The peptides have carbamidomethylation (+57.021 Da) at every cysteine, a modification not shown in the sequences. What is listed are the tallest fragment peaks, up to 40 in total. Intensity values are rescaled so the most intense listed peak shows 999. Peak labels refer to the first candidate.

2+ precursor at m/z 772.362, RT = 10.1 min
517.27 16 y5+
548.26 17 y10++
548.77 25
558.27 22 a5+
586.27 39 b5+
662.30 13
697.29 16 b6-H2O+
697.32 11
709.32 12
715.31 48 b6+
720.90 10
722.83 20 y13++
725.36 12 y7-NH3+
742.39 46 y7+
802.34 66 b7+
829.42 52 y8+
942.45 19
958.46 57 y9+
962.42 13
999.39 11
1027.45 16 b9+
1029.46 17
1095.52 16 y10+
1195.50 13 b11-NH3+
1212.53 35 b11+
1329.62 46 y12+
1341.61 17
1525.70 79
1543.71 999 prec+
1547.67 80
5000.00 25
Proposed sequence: VDSFHESPQGQQGK [secure]
Modified residues: none
Theoretical neutral mass: 1542.7063 Da
Order taken from the database: S3-F4, P8-Q9, G10-Q11, Q12-K14

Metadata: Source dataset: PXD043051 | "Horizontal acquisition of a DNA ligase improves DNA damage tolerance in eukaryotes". Sample: Adineta vaga. The sample: material: whole animal soluble protein extract. Protein cleavage by trypsin. Instrument | timsTOF Pro.